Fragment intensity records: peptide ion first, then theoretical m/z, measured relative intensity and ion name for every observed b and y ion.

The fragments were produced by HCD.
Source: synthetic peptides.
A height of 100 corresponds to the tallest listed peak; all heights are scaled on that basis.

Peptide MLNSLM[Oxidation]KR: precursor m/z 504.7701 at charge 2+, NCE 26
1) 877.492: 15 [y7]
2) 764.408: 100 [y6]
3) 650.365: 31 [y5]
4) 563.333: 10 [y4]
5) 450.249: 9 [y3]
6) 446.207: 2 [b4]
7) 439.250: 32 [y7++]
8) 382.708: 42 [y6++]
9) 359.175: 8 [b3]
10) 325.686: 3 [y5++]
11) 245.132: 32 [b2]
12) 175.119: 13 [y1]

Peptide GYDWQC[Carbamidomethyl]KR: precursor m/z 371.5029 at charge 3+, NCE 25
1) 591.303: 38 [y4]
2) 528.240: 4 [y7++]
3) 463.245: 20 [y3]
4) 446.708: 100 [y6++]
5) 389.195: 37 [y5++]
6) 303.214: 3 [y2]
7) 296.155: 3 [y4++]
8) 221.092: 7 [b2]
9) 175.119: 10 [y1]

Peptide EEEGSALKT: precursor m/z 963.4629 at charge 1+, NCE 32
1) 844.405: 31 [b8]
2) 834.420: 13 [y8]
3) 716.310: 39 [b7]
4) 705.378: 38 [y7]
5) 603.226: 100 [b6]
6) 576.335: 46 [y6]
7) 532.189: 25 [b5]
8) 519.314: 18 [y5]
9) 445.157: 18 [b4]
10) 432.282: 40 [y4]
11) 388.135: 25 [b3]
12) 361.245: 31 [y3]
13) 259.092: 54 [b2]
14) 248.160: 89 [y2]